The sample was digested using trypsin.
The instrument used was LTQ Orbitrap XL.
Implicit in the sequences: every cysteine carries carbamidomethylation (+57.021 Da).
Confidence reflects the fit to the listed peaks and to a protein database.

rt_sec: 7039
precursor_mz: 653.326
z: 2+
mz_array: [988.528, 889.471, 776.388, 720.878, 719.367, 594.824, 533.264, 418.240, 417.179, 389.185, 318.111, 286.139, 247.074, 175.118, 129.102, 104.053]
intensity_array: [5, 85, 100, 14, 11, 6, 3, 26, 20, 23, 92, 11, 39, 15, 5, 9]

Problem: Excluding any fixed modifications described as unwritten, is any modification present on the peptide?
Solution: No modifications to list.

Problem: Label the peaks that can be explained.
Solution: imm(M) = 104.053; y1 = 175.118; b2 = 247.074; int(DAV) = 286.139; b3 = 318.111; a4 = 389.185; b4 = 417.179; y4 = 418.240; y5 = 533.264; y7 = 719.367; y8 = 776.388; y9 = 889.471

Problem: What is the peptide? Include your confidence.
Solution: {"MDAVLGSVDGSVR": 0.99}

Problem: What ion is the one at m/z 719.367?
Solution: You are looking at y7 at m/z 719.367, which corresponds to the last 7 residues (SVDGSVR), charge 1+.

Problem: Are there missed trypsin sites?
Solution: No missed cleavages.